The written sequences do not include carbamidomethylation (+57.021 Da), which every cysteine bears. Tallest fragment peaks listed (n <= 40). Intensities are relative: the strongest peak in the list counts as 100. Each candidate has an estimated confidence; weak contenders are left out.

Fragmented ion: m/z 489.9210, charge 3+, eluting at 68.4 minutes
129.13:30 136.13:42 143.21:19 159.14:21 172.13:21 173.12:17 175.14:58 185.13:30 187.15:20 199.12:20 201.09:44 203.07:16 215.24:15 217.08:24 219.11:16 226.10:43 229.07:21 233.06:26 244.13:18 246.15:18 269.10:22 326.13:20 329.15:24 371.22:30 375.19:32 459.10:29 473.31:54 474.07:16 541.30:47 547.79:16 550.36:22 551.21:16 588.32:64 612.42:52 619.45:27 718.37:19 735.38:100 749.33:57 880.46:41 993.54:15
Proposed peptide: MNGATLMHAGIPVR
Estimated confidence: 99%
Formula: C62H106N20O17S2; Calculated mass: 1466.7486 Da; Precursor error: -5.1 ppm; Intensity explained: 37%; Bonds covered: 9 of 13; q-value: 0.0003; Neutral mass: 1466.741 Da
Peak labels:
y1 175.14
y3 371.22
y5 541.30
y6 612.42
y7 749.33
y7 2+ 375.19
y8 880.46
y9 993.54
y10 2+ 547.79
b2 246.15
b6 588.32
b2-NH3 229.07

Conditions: Sample: Prymnesium parvum. Bottom-up label-free proteomics of the haptophyte alga Prymnesium parvum strain 12B1, aimed at finding tryptic peptides that confirm expression of the putative giant PKZILLA polyketide synthase proteins. One cell pellet was digested and injected three times as technical replicates. The sample: strain: 12B1; material: lyophilized cell pellet; extract: tryptic peptides (urea/SDS lysate). Enzyme: trypsin. Setup: Orbitrap Fusion, HCD. Fragments were measured at unit resolution, so match them within 0.5 m/z.